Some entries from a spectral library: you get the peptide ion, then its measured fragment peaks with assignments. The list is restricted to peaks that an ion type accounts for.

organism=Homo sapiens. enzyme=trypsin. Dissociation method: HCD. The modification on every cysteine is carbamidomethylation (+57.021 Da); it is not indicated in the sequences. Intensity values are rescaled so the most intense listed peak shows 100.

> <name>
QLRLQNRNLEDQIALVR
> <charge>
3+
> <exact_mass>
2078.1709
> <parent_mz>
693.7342
# MZ | Int. | annotation
175.120 | 43 | y1
455.276 | 10 | b7 2+
458.311 | 15 | y4
571.391 | 11 | y5
633.364 | 13 | b10 2+
687.732 | 65 | precursor-H2O 3+
688.063 | 100 | precursor-NH3 3+
690.875 | 79 | b11 2+
699.455 | 58 | y6
754.906 | 16 | b12 2+
811.442 | 9 | b13 2+
814.485 | 21 | y7
841.482 | 9 | y14 2+
846.966 | 19 | b14 2+
847.471 | 23 | b14 2+ isotope
903.511 | 23 | b15 2+
943.530 | 14 | y8
953.040 | 16 | b16 2+
P(correct): 0.99

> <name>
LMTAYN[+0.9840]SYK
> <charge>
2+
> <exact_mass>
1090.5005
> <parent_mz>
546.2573
# MZ | Int. | annotation
129.102 | 26 | y1-H2O
130.087 | 14 | y1-NH3
136.075 | 28 | imm(Y)
147.113 | 22 | y1
217.137 | 100 | a2
233.094 | 7 | MT internal
245.131 | 26 | b2
310.176 | 22 | y2
328.168 | 8 | b3-H2O
397.208 | 68 | y3
512.235 | 46 | y4
657.290 | 4 | y5-H2O
675.296 | 44 | y5
746.337 | 20 | y6
829.371 | 8 | y7-H2O
847.382 | 50 | y7
960.413 | 11 | y8-H2O
978.418 | 11 | y8
P(correct): 0.99

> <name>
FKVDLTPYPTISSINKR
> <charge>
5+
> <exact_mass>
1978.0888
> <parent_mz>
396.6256
# MZ | Int. | annotation
120.081 | 35 | imm(F)
136.076 | 75 | imm(Y)
171.113 | 17 | TP-CO internal
175.119 | 19 | y1
181.097 | 12 | TP-H2O internal
199.108 | 16 | TP internal
233.129 | 51 | PY-CO internal
261.124 | 11 | PY internal
276.171 | 9 | b2
303.215 | 7 | y2
309.191 | 10 | y5 2+
339.203 | 12 | y9 3+
343.699 | 9 | b6-H2O 2+
352.706 | 36 | b6 2+
400.231 | 8 | y3-NH3
401.230 | 9 | b7 2+
409.249 | 15 | y7 2+
417.258 | 29 | y3
450.768 | 18 | y8-H2O 2+
459.773 | 13 | y8 2+
490.265 | 17 | b4
499.294 | 14 | y9-H2O 2+
508.300 | 28 | y9 2+
530.343 | 17 | y4
603.352 | 22 | b5
617.374 | 27 | y5
686.390 | 20 | b6-H2O
704.405 | 100 | b6
817.490 | 21 | y7
918.535 | 13 | y8
P(correct): 0.99

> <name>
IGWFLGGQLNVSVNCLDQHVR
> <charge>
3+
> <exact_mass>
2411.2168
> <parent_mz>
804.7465
# MZ | Int. | annotation
101.072 | 18 | imm(Q)
110.072 | 24 | imm(H)
120.081 | 45 | imm(F)
143.118 | 14 | a2
159.092 | 100 | imm(W)
171.113 | 16 | b2
175.119 | 22 | y1
228.134 | 10 | LN internal
243.109 | 15 | GGQ internal
244.109 | 31 | GW internal
356.193 | 11 | QLN internal
357.192 | 20 | b3
391.176 | 13 | GWF internal
476.268 | 9 | a4
504.263 | 9 | b4
539.306 | 29 | y4
654.332 | 11 | y5
927.450 | 11 | y7
1041.493 | 22 | y8
1140.561 | 12 | y9
1227.592 | 35 | y10
1440.707 | 9 | y12
P(correct): 0.99